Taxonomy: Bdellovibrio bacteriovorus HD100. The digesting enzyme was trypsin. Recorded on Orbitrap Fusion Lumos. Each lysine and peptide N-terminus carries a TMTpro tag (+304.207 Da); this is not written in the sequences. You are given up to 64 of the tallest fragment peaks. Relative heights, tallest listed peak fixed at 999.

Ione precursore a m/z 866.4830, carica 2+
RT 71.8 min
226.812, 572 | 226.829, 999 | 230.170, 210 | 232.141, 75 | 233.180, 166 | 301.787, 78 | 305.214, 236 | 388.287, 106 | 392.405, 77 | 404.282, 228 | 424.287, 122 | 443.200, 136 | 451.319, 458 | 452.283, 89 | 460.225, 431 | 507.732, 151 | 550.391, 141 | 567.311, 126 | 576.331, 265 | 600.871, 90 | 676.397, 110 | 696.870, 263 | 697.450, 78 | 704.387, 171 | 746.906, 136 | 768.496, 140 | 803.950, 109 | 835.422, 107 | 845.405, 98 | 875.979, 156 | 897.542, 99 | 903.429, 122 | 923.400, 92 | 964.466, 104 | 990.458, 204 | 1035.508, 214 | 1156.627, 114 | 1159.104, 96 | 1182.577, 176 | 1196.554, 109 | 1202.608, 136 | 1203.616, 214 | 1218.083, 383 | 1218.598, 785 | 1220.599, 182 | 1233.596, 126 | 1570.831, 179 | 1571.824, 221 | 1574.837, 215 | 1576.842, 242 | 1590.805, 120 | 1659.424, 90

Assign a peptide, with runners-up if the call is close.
{"VGDQMEAFVK": 0.99}

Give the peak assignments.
{"y1": 451.319, "b3": 576.331, "intact tag": 305.214, "b1": 404.282, "b7": 1035.508, "b8": 1182.577, "b4": 704.387, "y2": 550.391, "y4": 768.496, "y7": 1156.627, "a4": 676.397, "b5": 835.422, "b6": 964.466, "y5": 897.542, "y3": 697.450}
Another precursor seems to contribute: FDYDKDVISSLQDNNGR (3+), giving y2 232.141, y4 460.225, b2 567.311, y8 903.429, y9 990.458, y11 1202.608